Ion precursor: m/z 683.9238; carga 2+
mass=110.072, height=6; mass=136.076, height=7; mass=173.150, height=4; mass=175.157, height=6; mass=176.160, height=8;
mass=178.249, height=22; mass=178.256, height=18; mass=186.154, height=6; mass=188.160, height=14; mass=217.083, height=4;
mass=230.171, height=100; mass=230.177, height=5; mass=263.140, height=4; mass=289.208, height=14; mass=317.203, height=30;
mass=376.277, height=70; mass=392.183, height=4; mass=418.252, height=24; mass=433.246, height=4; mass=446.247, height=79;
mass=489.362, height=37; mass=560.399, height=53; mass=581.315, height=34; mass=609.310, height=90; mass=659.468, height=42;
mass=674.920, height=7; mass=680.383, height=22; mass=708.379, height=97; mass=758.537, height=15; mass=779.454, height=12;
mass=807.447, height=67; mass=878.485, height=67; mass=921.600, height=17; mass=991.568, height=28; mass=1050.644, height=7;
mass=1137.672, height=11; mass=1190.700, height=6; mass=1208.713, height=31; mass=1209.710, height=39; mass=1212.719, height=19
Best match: (+229.16)-SEYVVAIK(+229.16)
Assignment confidence: almost certain
Next best: nothing close
Modified residues: a TMT 6/10/11-plex tag on the N-terminus and a TMT 6/10/11-plex tag on K8; Chemical formula: C58[13C]8H109N11[15N]2O17; Bond coverage: 7 of 7; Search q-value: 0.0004; Species: Desulfitobacterium hafniense; Stretches of unproven order: none
Explained peaks:
Imm-Y	136.076
tag ion	230.171
YV internal	263.140
a1	289.208
b1	317.203
y1	376.277
EYV internal	392.183
a2	418.252
YVVA internal	433.246
b2	446.247
y2	489.362
y3	560.399
a3	581.315
b3	609.310
y4	659.468
parent-H2O++	674.920
a4	680.383
b4	708.379
y5	758.537
a5	779.454
b5	807.447
b6	878.485
y6	921.600
b7	991.568
y7	1050.644

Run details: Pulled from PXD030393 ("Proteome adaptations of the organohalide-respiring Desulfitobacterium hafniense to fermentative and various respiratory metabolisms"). The origin of the sample is Desulfitobacterium hafniense DCB-2. Sample conditions: strain: DCB-2; material: cells; extract: OFF-Gel peptide fraction; fraction: 04. Proteins were cut into peptides with trypsin. These are HCD spectra acquired on Orbitrap Fusion Lumos.